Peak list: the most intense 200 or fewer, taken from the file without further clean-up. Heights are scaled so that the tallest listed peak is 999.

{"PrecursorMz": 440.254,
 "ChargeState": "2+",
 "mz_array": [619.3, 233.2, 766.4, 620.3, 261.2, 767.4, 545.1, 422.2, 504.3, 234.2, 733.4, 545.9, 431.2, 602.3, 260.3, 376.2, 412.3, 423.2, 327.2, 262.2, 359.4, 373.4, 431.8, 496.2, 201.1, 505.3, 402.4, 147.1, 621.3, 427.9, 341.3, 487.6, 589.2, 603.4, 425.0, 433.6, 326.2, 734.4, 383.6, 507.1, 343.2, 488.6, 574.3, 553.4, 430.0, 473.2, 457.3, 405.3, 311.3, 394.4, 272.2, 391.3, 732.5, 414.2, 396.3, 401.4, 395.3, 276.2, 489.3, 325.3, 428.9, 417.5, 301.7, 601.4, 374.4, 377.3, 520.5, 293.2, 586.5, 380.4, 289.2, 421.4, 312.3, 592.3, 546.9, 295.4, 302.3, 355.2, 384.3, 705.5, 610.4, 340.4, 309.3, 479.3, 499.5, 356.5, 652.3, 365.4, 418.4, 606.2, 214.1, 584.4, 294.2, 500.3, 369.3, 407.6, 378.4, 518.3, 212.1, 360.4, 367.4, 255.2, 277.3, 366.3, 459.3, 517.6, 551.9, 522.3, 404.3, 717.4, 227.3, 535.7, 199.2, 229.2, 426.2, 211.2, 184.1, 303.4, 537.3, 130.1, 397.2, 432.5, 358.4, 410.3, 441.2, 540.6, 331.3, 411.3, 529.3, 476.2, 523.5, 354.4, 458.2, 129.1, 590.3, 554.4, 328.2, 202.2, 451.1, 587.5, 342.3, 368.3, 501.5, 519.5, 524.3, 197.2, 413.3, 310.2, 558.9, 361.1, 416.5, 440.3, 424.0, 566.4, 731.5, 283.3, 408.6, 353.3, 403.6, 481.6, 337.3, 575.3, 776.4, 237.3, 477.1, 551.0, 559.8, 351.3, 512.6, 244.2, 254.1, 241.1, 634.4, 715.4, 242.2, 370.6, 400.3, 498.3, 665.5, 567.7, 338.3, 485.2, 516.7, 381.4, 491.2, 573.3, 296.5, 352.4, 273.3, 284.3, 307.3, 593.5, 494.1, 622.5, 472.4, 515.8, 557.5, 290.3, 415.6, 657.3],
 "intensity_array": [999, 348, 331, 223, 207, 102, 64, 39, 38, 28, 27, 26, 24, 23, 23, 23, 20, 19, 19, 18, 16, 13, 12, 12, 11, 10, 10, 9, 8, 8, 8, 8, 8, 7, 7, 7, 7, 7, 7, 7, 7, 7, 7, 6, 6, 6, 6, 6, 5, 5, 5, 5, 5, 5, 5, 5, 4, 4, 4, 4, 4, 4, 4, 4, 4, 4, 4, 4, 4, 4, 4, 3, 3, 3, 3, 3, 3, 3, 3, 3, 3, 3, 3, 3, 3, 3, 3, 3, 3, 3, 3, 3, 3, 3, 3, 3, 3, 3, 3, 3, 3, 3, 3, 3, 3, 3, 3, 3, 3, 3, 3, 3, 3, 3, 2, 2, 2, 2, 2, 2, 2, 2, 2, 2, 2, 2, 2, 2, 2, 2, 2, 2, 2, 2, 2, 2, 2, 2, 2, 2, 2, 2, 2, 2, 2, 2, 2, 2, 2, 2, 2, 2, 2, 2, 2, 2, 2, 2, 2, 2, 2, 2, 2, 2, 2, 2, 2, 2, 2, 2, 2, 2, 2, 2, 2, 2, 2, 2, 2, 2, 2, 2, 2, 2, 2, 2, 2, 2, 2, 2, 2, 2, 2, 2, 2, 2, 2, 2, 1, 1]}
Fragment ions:
* 260.3 = y2
* 504.3 = y4
* 619.3 = y5
* 766.4 = y6
* 261.2 = b2
* 376.2 = b3
* 733.4 = b6
* 233.2 = a2
* 431.2 = precursor-H2O++
* 377.3 = b3 isotope
* 505.3 = y4 isotope
* 734.4 = b6 isotope
* 767.4 = y6 isotope
Suggested sequence: IFDMILK (prob. 0.99)
Calculated mass: 878.4936 Da | Share of listed intensity explained: 67% | Bonds covered: 5 of 6 | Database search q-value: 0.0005 | Precursor neutral mass: 878.493 Da

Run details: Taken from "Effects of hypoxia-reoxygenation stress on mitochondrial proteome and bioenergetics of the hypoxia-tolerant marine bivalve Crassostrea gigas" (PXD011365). In terms of species, the sample is from Magallana gigas. Conditions of this sample: material: gill mitochondria; extract: phosphoprotein-enriched mitochondrial proteins. The digesting enzyme was trypsin. Fragment masses are of low resolution, good to about 0.5 m/z.